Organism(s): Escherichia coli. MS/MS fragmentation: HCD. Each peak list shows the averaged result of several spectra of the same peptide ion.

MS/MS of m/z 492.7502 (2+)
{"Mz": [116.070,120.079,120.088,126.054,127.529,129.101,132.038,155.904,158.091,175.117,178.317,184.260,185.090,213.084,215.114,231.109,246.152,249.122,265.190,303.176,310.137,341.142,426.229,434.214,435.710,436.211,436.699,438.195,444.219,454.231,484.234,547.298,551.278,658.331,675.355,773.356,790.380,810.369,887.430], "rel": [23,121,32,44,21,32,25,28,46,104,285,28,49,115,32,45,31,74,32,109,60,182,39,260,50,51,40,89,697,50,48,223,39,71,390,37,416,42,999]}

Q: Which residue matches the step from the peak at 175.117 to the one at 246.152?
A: The step is 71.035; alanine (A) has residue mass 71.037 and matches it.

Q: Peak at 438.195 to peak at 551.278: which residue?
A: The gap is 113.083, which matches leucine or isoleucine (L/I), residue mass 113.084.

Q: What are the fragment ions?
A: 175.12 (y1 +R), 246.15 (y2 +A), 303.18 (y3 +G), 434.21 (y4 +M), 547.30 (y5 +I), 675.36 (y6 +Q), 790.38 (y7 +D), 887.43 (y8 +P), 444.22 (y8²⁺), 310.14 (b3 +PPD), 438.20 (b4 +Q), 551.28 (b5 +I), 810.37 (b8 +MGA), 158.09 (y1-NH3), 658.33 (y6-NH3), 773.36 (y7-NH3), 435.71 (y8-NH3²⁺), 484.23 (parent-NH3²⁺), 185.09 (PD-CO internal), 213.08 (PD internal), 341.14 (PDQ internal), 454.23 (PDQI internal), 436.21 (y8-NH3²⁺ M+1)

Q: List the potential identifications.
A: PPDQIMGAR (secure)

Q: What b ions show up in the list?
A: b3, b4, b5 and b8.